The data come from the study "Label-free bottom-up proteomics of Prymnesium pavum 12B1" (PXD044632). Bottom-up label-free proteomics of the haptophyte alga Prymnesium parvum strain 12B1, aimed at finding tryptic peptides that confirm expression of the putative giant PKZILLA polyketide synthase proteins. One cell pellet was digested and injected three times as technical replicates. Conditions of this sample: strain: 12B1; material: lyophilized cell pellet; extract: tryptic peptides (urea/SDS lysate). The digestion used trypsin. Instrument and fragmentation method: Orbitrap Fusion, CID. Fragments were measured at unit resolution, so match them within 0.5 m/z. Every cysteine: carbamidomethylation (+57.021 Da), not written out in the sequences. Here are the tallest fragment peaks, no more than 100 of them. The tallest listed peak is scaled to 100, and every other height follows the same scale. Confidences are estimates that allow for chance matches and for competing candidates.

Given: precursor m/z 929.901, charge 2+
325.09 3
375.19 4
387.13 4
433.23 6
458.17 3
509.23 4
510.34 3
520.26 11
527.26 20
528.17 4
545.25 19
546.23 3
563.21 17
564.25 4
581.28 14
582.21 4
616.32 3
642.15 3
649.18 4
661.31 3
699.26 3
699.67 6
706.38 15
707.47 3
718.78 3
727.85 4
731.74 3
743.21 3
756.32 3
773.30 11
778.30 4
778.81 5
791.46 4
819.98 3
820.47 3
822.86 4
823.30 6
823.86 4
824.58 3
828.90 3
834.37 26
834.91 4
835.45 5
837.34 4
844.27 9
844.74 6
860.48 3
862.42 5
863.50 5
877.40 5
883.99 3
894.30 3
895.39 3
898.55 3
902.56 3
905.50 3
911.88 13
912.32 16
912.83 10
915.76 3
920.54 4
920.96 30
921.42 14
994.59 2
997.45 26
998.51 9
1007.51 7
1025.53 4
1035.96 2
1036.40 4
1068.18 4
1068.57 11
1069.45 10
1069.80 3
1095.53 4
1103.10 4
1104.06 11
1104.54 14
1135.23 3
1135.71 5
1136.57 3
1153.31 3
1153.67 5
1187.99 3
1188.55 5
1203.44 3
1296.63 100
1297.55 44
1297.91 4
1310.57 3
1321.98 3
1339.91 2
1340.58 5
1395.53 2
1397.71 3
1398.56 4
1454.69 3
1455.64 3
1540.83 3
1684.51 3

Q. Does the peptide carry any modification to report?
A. No, none.

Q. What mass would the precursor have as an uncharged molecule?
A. By the relation M = (m/z − 1.00728) × 2, M is 1857.787 Da.

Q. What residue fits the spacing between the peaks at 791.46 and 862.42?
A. The distance between the peaks is 70.96, which fits the residue mass of alanine (A), 71.04.

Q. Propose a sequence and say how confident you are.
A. DSTTGTPMAYQWSNGSR
Probability correct: 0.99

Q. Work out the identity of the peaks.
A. {"1296.63": "y(11)", "1297.55": "y(11)+i", "920.96": "precursor-H2O²⁺", "997.45": "y(8)", "834.37": "y(7)", "545.25": "b(6)-H2O", "563.21": "b(6)", "706.38": "y(6)", "520.26": "y(5)", "1068.57": "y(9)", "773.30": "b(8)-H2O", "998.51": "y(8)+i", "844.27": "b(9)-H2O", "1007.51": "b(10)-H2O", "433.23": "y(4)", "862.42": "b(9)", "791.46": "b(8)", "387.13": "b(4)-H2O", "564.25": "b(6)+i", "1025.53": "b(10)", "727.85": "y(13)²⁺", "828.90": "y(15)²⁺", "1455.64": "y(13)+i", "707.47": "y(6)+i", "1397.71": "y(12)", "1454.69": "y(13)"}

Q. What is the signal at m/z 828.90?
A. For m/z 828.90, the assignment is y(15)²⁺: the last 15 residues (TTGTPMAYQWSNGSR), charge 2+.

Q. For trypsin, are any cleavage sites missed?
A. Zero.

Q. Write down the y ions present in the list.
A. y4, y5, y6, y7, y8, y9, y11, y12, y13 and y15.

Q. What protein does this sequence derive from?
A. Phospholipase A-2-activating protein (AB1Y20_008053, A0AB34IVK0), residues 353 to 369.